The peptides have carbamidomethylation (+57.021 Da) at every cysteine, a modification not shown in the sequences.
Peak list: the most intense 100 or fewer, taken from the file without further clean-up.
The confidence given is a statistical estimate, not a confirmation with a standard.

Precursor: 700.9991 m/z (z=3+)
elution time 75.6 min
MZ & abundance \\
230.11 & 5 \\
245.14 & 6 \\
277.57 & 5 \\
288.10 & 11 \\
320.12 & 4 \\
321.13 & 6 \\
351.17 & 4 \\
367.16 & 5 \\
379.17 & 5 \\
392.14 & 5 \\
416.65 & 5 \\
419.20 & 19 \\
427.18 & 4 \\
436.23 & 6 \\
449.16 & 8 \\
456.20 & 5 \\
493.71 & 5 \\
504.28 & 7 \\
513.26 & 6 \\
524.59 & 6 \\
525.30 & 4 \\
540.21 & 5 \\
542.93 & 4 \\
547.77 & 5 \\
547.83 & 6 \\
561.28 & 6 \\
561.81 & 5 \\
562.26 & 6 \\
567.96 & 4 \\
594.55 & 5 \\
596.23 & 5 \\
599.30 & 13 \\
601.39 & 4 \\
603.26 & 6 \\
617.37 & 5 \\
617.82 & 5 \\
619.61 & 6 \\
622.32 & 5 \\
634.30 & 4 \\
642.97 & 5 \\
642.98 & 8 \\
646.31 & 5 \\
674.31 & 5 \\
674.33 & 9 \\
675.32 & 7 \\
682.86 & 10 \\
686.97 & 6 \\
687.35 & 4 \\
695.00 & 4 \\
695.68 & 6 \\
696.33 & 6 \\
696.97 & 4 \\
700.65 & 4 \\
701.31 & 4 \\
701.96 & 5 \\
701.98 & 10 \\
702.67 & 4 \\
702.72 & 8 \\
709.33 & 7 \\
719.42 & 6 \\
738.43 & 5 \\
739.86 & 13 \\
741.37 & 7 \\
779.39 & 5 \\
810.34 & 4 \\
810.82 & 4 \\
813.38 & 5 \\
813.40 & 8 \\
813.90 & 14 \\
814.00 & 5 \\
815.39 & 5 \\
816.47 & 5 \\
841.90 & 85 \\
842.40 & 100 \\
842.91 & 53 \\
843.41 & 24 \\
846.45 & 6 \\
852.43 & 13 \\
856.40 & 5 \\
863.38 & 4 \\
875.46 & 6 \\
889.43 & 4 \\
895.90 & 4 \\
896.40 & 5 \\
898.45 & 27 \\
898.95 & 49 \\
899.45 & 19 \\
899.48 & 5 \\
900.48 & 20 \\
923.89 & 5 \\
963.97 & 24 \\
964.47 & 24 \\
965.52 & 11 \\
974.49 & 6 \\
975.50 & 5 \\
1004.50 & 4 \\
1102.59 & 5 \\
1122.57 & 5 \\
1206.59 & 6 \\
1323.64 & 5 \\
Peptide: SSMIGFDELFEEDRIQGK
Confidence: firm
Chemical formula: C91H141N23O32S; Calculated mass: 2099.9834 Da; Matched intensity: 55%; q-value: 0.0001; Observed mass: 2099.975 Da; Residues the ladder does not order: D7-E8, E11-D13, R14-K18
Matched peaks:
mz,ion
601.39,y5
974.49,y8
561.28,y9(2+)
617.82,y10(2+)
739.86,y12(2+)
813.40,y13(2+)
841.90,y14(2+)
898.45,y15(2+)
599.30,y15(3+)
963.97,y16(2+)
642.98,y16(3+)
419.20,b4
889.43,y15-18(2+)
288.10,b3-18
695.00,precursor-18(3+)
449.16,int. GFDE
813.90,y13(2+)+i
842.40,y14(2+)+i
842.91,y14(2+)+2i
843.41,y14(2+)+3i
898.95,y15(2+)+i
899.45,y15(2+)+2i
964.47,y16(2+)+i
975.50,y8+i

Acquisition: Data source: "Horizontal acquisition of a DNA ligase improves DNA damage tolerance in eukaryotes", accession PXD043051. Biological source: Adineta vaga. Experimental condition: material: whole animal soluble protein extract. Cleaved with trypsin. The spectra were recorded on timsTOF Pro.